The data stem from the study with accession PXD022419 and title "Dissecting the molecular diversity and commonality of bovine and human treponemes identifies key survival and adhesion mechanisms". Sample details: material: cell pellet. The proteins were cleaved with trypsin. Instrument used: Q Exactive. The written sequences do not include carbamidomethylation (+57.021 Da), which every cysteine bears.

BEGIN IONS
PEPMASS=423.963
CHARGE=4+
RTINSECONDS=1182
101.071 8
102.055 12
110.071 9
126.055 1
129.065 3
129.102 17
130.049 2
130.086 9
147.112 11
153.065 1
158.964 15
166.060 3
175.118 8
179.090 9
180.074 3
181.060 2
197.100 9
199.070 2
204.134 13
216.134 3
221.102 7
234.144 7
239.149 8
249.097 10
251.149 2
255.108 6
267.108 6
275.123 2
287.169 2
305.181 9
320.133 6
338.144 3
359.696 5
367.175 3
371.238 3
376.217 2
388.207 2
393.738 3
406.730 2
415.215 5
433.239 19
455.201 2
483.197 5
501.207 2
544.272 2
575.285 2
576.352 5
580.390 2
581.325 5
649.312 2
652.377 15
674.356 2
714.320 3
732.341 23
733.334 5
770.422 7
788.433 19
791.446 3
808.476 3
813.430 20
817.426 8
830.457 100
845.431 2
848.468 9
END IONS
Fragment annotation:
- 147.112: y1 +K
- 204.134: y2 +G
- 305.181: y3 +T
- 376.217: y4 +A
- 433.239: y5 +G
- 649.312: y7 +SE
- 251.149: b2 +IH
- 388.207: b3 +H
- 732.341: b6 +TNE
- 845.431: b7 +I
- 129.102: y1-H2O
- 130.086: y1-NH3
- 287.169: y3-H2O
- 544.272: y6-H2O
- 817.426: a7
- 101.071: imm Q
- 102.055: imm E
- 110.071: imm H
Putative peptide: IHHTNEIAQSEGATGK
Estimated confidence: 99%
Mods: none
Formula: C70H113N23O26
Theoretical neutral mass: 1691.8227 Da
Matched intensity: 31%
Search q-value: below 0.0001
Precursor neutral mass: 1691.823 Da